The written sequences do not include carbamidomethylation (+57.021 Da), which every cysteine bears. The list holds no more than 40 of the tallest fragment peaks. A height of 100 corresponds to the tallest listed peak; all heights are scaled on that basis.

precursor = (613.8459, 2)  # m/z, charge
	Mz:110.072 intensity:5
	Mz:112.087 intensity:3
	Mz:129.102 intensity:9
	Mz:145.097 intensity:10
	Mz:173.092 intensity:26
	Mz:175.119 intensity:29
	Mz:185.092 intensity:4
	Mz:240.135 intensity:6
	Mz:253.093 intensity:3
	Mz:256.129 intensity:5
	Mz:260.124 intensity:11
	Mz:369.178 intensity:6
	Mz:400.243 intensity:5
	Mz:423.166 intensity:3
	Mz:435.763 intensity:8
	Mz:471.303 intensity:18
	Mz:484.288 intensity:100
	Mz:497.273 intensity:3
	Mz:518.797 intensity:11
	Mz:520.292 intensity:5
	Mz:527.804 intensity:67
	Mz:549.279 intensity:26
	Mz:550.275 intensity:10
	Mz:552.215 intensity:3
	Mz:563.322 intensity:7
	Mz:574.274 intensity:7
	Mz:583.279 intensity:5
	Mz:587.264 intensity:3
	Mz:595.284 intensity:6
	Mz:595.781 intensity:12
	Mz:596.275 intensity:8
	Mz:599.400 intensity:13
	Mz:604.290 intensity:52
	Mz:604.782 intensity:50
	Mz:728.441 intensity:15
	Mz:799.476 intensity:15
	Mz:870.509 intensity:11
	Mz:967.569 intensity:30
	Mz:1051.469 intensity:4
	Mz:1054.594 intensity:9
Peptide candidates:
1) TASPAAEKPAKR [0.99]
PTMs: none | Chemical formula: C52H91N17O17 | Share of listed intensity explained: 66% | Bonds covered: 9 of 11 | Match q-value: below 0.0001 | Protein match: H15 domain-containing protein (AXG93_1855s1010, A0A176VLP1) | Residues: 219-230 | Protein's organism: Marchantia polymorpha | Neutral mass: 1225.677 Da
Ion assignments: 112.087 = immonium R-NH3, 145.097 = a2, 173.092 = b2, 175.119 = y1, 185.092 = int(SP), 240.135 = int(PAA), 256.129 = int(ASP), 260.124 = b3, 369.178 = int(PAAE), 400.243 = y7(2+), 435.763 = y8(2+), 471.303 = y4, 484.288 = y9(2+), 497.273 = int(PAAEK), 518.797 = y10-H2O(2+), 527.804 = y10(2+), 563.322 = y11(2+), 599.400 = y5, 728.441 = y6, 799.476 = y7, 870.509 = y8, 967.569 = y9, 1054.594 = y10

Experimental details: The sample originates from Marchantia polymorpha. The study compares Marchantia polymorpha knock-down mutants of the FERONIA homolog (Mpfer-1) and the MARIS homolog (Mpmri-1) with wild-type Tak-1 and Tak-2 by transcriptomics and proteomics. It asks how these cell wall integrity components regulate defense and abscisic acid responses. Sample details: run type: fraction series; material: thallus with rhizoids; pooled conditions: Tak-1, Tak-2, Mpfer-1, Mpmri-1; extract: strong cation exchange fractionation; fraction: SCX fraction 8. Enzymatic digestion was performed using trypsin. MS/MS on Q Exactive Plus, fragmentation by HCD.